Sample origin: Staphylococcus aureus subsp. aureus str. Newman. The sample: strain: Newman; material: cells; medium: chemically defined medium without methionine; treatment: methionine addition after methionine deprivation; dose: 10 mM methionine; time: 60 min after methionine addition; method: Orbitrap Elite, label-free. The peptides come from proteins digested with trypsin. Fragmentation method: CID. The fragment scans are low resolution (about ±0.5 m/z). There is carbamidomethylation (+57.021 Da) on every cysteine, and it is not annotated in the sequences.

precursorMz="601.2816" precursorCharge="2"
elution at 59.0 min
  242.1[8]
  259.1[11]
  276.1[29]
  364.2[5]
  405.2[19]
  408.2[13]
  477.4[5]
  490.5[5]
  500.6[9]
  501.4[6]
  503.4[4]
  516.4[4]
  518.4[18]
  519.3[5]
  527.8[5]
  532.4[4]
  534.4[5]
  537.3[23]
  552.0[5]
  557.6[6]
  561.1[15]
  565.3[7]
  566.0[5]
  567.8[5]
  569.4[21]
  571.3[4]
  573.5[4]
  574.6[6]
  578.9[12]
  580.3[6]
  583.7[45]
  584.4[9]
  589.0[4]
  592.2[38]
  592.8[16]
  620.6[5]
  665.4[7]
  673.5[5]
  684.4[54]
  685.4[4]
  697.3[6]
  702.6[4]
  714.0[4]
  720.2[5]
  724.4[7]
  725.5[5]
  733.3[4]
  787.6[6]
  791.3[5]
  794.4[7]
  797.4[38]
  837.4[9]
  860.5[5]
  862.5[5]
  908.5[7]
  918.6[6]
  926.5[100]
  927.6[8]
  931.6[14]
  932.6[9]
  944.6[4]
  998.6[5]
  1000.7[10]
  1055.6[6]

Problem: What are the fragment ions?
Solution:
y3 408.2
y4 537.3
y5 684.4
y6 797.4
y7 926.5
y8++ 527.8
b2 276.1
b3 405.2
b4 518.4
b5 665.4
b6 794.4
b8 1055.6
b2-NH3 259.1
precursor-H2O++ 592.2
y5 isotope 685.4
y7 isotope 927.6

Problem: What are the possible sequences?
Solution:
1. FQELFENM[+15.9949]K: 99%

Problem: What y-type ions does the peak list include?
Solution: y3, y4, y5, y6, y7 and y8.

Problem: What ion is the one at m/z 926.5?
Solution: m/z 926.5 = y7; the last 7 residues (ELFENMK), charge 1+.

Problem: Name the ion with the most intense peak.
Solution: The ion y7 accounts for m/z 926.5: the last 7 residues (ELFENMK), charge 1+.